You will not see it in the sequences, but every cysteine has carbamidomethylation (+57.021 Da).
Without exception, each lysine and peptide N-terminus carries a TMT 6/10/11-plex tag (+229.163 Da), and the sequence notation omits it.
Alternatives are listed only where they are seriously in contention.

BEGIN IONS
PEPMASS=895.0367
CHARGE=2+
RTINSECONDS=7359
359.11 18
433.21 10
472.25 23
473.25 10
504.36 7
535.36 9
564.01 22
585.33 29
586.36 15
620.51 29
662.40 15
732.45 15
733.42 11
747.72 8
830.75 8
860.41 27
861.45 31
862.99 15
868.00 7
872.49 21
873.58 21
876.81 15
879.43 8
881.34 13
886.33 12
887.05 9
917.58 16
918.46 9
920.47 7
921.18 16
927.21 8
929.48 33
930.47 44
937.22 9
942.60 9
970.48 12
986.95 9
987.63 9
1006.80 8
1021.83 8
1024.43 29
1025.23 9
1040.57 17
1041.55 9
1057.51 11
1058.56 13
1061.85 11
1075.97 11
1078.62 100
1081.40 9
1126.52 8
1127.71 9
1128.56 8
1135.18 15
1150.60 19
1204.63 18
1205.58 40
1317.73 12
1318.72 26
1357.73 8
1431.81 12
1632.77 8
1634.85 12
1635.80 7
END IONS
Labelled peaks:
433.21,y_2 +GK
504.36,y_3 +A
662.40,y_5 +SA
872.49,y_7 +PI
929.48,y_8 +G
1057.51,y_9 +Q
1204.63,y_10 +F
1317.73,y_11 +I
359.11,b_1 +E
472.25,b_2 +I
585.33,b_3 +I
732.45,b_4 +F
860.41,b_5 +Q
917.58,b_6 +G
1127.71,b_8 +PI
1040.57,y_9-NH3
918.46,b_6+i
1041.55,y_9-NH3+i
1128.56,b_8+i
Top hit: EIIFQGPISAAGK
Certainty: very high, 99%
Runners-up: none close
Mods: only the fixed ones

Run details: Species sampled: Homo sapiens. The peptides come from proteins digested with trypsin. Instrument used: Orbitrap Fusion. Fragmentation used: CID. Fragments were measured at unit resolution, so match them within 0.5 m/z.